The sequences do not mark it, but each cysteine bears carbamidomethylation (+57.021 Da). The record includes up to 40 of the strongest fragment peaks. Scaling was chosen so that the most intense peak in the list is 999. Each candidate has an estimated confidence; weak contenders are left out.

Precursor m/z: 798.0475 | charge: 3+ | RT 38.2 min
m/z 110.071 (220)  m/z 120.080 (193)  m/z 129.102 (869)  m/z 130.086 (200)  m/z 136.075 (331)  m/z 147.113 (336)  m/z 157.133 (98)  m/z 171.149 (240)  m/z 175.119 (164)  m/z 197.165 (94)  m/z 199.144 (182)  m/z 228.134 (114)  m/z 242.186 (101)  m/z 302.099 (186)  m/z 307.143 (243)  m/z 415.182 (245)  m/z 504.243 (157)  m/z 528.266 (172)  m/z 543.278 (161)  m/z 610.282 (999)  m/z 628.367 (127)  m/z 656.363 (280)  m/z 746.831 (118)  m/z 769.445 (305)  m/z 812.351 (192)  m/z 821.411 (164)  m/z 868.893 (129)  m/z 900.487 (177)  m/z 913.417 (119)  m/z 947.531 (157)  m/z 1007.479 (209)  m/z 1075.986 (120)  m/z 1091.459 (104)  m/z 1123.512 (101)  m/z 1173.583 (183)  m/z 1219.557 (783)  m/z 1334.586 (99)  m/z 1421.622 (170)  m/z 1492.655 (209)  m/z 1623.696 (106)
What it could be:
#1 KLDADILMASDPDADRVGMACK (very strong, 99%)
PTMs: only the fixed ones
Elemental formula: C98H166N28O35S3
Mass error: -1.1 ppm
Share of listed intensity explained: 76%
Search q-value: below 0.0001
Neutral mass: 2391.121 Da
Order taken from the database: K1-L2, D3-D5, P12-D13, A14-D15, R16-A20
Ion assignments:
147.11 → y1
307.14 → y2
821.41 → y7
1007.48 → y9
504.24 → y9²⁺
1219.56 → y11
610.28 → y11²⁺
1334.59 → y12
1421.62 → y13
1492.66 → y14
746.83 → y14²⁺
1623.70 → y15
812.35 → y15²⁺
868.89 → y16²⁺
1075.99 → y20²⁺
242.19 → b2
543.28 → b5
656.36 → b6
769.45 → b7
900.49 → b8
1173.58 → b11
1123.51 → b21²⁺
129.10 → y1-H2O
130.09 → y1-NH3
628.37 → a6
302.10 → DAD internal
415.18 → LDAD internal

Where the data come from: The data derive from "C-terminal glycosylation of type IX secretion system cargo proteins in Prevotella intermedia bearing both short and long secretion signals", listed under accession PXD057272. Sample from Prevotella intermedia ATCC 25611 = DSM 20706. The sample: strain: ATCC 25611; medium: brain-heart infusion and tryptic soy broth with hemin, vitamin K and cysteine; time: 24 h growth. Peptides were produced with trypsin as the protease. The instrument in this experiment was Orbitrap Fusion Lumos.